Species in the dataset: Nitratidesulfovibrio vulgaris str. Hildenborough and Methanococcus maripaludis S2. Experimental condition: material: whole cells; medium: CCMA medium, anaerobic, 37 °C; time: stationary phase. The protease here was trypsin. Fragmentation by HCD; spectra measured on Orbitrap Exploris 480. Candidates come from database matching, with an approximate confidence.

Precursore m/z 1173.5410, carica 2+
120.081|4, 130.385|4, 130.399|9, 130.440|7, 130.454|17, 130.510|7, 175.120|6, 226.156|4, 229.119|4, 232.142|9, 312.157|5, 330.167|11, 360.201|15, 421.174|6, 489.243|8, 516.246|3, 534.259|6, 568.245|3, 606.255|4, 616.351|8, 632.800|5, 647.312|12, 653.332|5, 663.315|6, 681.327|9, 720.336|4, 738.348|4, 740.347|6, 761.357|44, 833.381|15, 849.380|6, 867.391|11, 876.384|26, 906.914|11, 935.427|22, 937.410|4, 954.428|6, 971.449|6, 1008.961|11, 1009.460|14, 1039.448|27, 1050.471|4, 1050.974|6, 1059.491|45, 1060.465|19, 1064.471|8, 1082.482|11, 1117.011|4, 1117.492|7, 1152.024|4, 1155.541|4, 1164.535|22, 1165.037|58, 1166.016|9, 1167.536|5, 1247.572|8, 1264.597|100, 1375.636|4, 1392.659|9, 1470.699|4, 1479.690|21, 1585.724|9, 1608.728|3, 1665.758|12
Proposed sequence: LDTFGFGESQPKYDNGTEQGR, probability 99%
Calculated mass: 2345.0560 Da | Bonds covered: 18 of 20 | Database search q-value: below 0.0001 | Source protein: OmpA family protein (DVU_1422, Q72C62) | Species: Nitratidesulfovibrio vulgaris | Order not shown by the fragments: L1-D2, G16-T17
Peak identities: 120.081 Imm-F | 175.120 y1 | 226.156 internal PK | 229.119 b2 | 232.142 y2 | 312.157 b3-H2O | 330.167 b3 | 360.201 y3 | 421.174 internal DTFG | 489.243 y4 | 516.246 b5-H2O | 534.259 b5 | 632.800 y11++ | 647.312 y6 | 653.332 a6 | 663.315 b6-H2O | 681.327 b6 | 720.336 b7-H2O | 738.348 b7 | 740.347 y13++ | 761.357 y7 | 833.381 y15++ | 849.380 b8-H2O | 867.391 b8 | 876.384 y8 | 906.914 y16++ | 935.427 y17++ | 954.428 b9 | 1008.961 y18++ | 1009.460 y18++ isotope | 1039.448 y9 | 1050.471 y19-H2O++ | 1050.974 y19-NH3++ | 1059.491 y19++ | 1064.471 b10-H2O | 1082.482 b10 | 1164.535 p-H2O++ | 1165.037 p-NH3++ | 1167.536 y10 | 1247.572 y11-NH3 | 1264.597 y11 | 1375.636 y12-NH3 | 1392.659 y12 | 1470.699 b13 | 1479.690 y13 | 1585.724 b14 | 1608.728 y14 | 1665.758 y15